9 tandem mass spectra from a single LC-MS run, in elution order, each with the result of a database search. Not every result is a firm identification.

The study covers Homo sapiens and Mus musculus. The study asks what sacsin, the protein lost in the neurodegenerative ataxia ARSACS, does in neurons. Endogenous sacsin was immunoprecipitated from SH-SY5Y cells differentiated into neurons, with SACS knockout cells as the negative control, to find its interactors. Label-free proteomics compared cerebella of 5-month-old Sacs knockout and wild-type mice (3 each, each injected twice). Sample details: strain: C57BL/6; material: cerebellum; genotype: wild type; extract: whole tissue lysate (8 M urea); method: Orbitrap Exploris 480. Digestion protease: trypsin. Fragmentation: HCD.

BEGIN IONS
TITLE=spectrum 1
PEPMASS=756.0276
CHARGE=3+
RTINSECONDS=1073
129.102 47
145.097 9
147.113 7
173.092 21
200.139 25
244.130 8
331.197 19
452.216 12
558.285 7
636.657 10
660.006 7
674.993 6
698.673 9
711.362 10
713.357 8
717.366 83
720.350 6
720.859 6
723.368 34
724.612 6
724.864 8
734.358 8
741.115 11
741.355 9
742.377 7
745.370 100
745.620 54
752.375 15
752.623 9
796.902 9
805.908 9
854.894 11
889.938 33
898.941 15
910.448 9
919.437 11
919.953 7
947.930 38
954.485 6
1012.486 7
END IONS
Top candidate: TAAKGEATAERPGEAAVASS[+79.9663]PSK [uncertain, 40%] or TAAKGEATAERPGEAAVAS[+79.9663]SPSK [outside chance, 15%]
Annotation for the first candidate: 129.102 -> y(1)-H2O+, 145.097 -> a(2)+, 147.113 -> y(1)+, 173.092 -> b(2)+, 244.130 -> b(3)+, 331.197 -> y(3)+, 558.285 -> b(6)+, 720.859 -> b(15)++, 723.368 -> prec-H3PO4+++, 796.902 -> b(17)-H2O++, 805.908 -> b(17)++, 854.894 -> y(17)++, 898.941 -> y(19)-H3PO4++, 947.930 -> y(19)++

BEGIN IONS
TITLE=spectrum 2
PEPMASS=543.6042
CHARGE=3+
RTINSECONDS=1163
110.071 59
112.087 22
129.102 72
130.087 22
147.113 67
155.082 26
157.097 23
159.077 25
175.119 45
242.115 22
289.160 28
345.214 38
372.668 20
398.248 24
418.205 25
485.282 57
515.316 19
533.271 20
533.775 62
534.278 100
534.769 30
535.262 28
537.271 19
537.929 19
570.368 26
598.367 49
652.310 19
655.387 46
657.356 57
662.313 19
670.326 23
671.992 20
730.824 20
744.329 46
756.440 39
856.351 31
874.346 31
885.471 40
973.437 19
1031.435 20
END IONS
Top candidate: RLQSIGTENT[-18.0106]EENR [favoured, 65%] or RLQSIGTENTE[-18.0106]ENR [outside chance, 20%]
Annotation for the first candidate: 112.087 -> R-NH3 immonium, 175.119 -> y(1)+, 289.160 -> y(2)+, 372.668 -> y(6)++, 398.248 -> b(3)+, 418.205 -> y(3)+, 485.282 -> b(4)+, 533.271 -> b(10)-NH3++, 537.929 -> prec-NH3+++, 570.368 -> a(5)+, 598.367 -> b(5)+, 655.387 -> b(6)+, 662.313 -> b(12)-NH3++, 744.329 -> y(6)+, 756.440 -> b(7)+, 856.351 -> y(7)-NH3+, 885.471 -> b(8)+, 1031.435 -> y(9)+

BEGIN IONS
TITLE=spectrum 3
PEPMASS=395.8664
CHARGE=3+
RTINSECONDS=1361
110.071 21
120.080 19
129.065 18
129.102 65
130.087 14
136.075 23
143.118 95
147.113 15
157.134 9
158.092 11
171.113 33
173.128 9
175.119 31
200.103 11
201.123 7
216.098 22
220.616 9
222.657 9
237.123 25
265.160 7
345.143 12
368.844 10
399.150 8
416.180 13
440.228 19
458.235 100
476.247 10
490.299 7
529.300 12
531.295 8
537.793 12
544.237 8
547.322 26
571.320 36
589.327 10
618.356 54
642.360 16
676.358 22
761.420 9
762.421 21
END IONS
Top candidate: no confident match

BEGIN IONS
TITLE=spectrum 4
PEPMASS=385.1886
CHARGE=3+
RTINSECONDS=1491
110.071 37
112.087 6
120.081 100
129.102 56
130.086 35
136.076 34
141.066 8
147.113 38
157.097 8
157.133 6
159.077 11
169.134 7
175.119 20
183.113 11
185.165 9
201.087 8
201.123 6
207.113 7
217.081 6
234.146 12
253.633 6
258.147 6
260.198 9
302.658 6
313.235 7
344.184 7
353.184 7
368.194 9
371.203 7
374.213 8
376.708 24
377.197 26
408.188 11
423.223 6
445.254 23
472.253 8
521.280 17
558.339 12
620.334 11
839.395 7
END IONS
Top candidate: KGEFET[-18.0106]GFEK [outside chance, 25%] or KGEFE[-18.0106]TGFEK [outside chance, 10%]
Annotation for the first candidate: 120.081 -> F immonium, 129.102 -> y(1)-H2O+, 130.086 -> y(1)-NH3+, 147.113 -> y(1)+, 258.147 -> y(2)-H2O+, 423.223 -> y(3)+, 839.395 -> y(7)+

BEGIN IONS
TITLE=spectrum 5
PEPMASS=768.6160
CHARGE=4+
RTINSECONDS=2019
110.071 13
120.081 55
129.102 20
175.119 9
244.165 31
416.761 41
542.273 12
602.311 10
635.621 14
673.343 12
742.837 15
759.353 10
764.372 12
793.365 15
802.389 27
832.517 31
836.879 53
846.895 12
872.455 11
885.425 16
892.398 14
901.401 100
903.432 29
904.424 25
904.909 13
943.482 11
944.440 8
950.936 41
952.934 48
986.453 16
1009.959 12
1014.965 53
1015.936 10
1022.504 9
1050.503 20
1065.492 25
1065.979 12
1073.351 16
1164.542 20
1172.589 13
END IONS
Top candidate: RVSVC[+57.0215]AETFNPDEEEEDNDPRVVHPK at M+3 [probable, 90%]
Calculated monoisotopic mass: 3067.3941 Da | Protein match: cAMP-dependent protein kinase type II-alpha regulatory subunit (Prkar2a, P12367) | Location: 94-119
Annotation: 110.071 -> H immonium, 120.081 -> b(2)-NH3++, 129.102 -> y(1)-H2O+, 244.165 -> y(2)+, 416.761 -> y(7)++, 602.311 -> b(5)+, 635.621 -> y(16)+++, 673.343 -> b(6)+, 802.389 -> b(7)+, 832.517 -> y(7)+, 846.895 -> y(14)++, 885.425 -> b(8)-H2O+, 903.432 -> b(8)+, 952.934 -> y(16)++, 1009.959 -> y(17)++, 1022.504 -> a(9)+, 1050.503 -> b(9)+, 1164.542 -> b(10)+

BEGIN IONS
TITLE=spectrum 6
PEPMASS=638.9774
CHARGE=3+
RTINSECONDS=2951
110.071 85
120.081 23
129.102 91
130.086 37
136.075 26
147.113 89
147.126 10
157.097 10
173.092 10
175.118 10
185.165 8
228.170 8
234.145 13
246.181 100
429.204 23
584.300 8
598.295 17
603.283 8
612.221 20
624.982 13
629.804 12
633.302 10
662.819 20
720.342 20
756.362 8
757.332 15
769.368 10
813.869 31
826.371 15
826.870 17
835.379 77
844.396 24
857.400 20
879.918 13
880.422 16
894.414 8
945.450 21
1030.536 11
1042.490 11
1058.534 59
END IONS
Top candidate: [+43.0058]-LGLMRDDTLHETEDVK [probable, 90%]
Calculated monoisotopic mass: 1913.9153 Da | Mass error: -2.6 ppm | Protein match: Cytochrome b-c1 complex subunit 7 (Uqcrb, Q9D855) | Location: 30-45
Annotation: 110.071 -> H immonium, 129.102 -> a(1)+, 130.086 -> y(1)-NH3+, 147.113 -> y(1)+, 157.097 -> b(1)+, 228.170 -> y(2)-H2O+, 246.181 -> y(2)+, 429.204 -> y(7)++, 598.295 -> b(10)++, 633.302 -> prec-NH3+++, 662.819 -> b(11)++, 720.342 -> y(6)+, 826.371 -> b(14)-H2O++, 826.870 -> b(14)-NH3++, 835.379 -> b(14)++, 844.396 -> b(7)+, 857.400 -> y(7)+, 879.918 -> y(15)++, 880.422 -> y(15)++ iso1, 945.450 -> b(8)+, 1030.536 -> a(9)+, 1058.534 -> b(9)+

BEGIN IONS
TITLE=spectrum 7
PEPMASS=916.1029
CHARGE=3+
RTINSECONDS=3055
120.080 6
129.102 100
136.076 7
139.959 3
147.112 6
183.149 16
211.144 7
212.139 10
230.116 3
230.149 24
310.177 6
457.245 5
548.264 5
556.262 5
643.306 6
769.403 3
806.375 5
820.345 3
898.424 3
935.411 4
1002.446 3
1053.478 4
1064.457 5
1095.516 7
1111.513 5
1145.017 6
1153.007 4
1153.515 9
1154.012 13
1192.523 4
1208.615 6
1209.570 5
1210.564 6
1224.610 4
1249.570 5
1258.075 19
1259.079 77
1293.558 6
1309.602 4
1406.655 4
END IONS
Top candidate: TKPIW[+15.9949]TRNPDDITQEEYGEFYK [favoured, 65%]
Annotation: 120.080 -> F immonium, 129.102 -> y(1)-H2O+, 136.076 -> Y immonium, 147.112 -> y(1)+, 183.149 -> int PI-CO, 211.144 -> int PI, 212.139 -> b(2)-H2O+, 230.149 -> b(2)+, 310.177 -> y(2)+, 457.245 -> y(3)+, 643.306 -> y(5)+, 806.375 -> y(6)+, 935.411 -> y(7)+, 1002.446 -> y(16)++, 1064.457 -> y(8)+, 1145.017 -> y(18)-H2O++, 1154.012 -> y(18)++, 1192.523 -> y(9)+, 1208.615 -> b(10)-NH3+, 1210.564 -> y(19)++, 1259.079 -> y(20)++, 1293.558 -> y(10)+, 1406.655 -> y(11)+

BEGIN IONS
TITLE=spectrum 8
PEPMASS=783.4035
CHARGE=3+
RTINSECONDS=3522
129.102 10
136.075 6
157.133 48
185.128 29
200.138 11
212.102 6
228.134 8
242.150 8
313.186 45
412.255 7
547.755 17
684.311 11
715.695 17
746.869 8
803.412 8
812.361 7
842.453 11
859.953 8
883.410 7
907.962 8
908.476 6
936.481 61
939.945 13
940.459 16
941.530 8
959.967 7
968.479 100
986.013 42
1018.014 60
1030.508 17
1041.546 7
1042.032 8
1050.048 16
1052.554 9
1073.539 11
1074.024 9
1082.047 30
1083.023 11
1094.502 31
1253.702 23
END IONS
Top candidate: ALQVGC[+57.0215]LLRLEPNAQAQM[+15.9949]YR at M+1 [secure, 99%]
Calculated monoisotopic mass: 2346.1937 Da
Annotation: 136.075 -> Y immonium, 157.133 -> a(2)+, 185.128 -> b(2)+, 200.138 -> int QV-CO, 212.102 -> int PN, 228.134 -> int QV, 242.150 -> int LQ, 313.186 -> b(3)+, 412.255 -> b(4)+, 547.755 -> y(9)++, 684.311 -> y(5)+, 746.869 -> y(12)++, 803.412 -> y(13)++, 859.953 -> y(14)++, 883.410 -> y(7)+, 936.481 -> y(16)-CH4SO++, 959.967 -> y(16)-NH3++, 968.479 -> y(16)++, 986.013 -> y(17)-CH4SO++, 1018.014 -> y(17)++, 1030.508 -> y(9)-CH4SO+, 1050.048 -> y(18)-CH4SO++, 1082.047 -> y(18)++, 1094.502 -> y(9)+, 1253.702 -> b(11)+

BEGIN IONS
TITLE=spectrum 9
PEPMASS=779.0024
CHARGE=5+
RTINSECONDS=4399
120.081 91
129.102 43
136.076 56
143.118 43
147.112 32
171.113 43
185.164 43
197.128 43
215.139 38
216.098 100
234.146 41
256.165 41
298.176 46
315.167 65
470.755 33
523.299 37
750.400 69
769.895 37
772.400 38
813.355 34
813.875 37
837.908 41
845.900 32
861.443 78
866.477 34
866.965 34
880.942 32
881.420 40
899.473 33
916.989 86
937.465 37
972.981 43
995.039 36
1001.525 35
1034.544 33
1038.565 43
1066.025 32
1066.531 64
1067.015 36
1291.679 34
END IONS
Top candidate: LTTPTYGDLNHLVSATMSGVTTSLRFP[+15.9949]GQLNADLRK [outside chance, 30%]
Annotation: 120.081 -> F immonium, 129.102 -> y(1)-H2O+, 136.076 -> Y immonium, 147.112 -> y(1)+, 197.128 -> b(2)-H2O+, 215.139 -> b(2)+, 298.176 -> b(3)-H2O+, 470.755 -> y(8)-NH3++, 866.477 -> y(15)++, 916.989 -> y(16)++, 995.039 -> y(18)++, 1038.565 -> y(19)++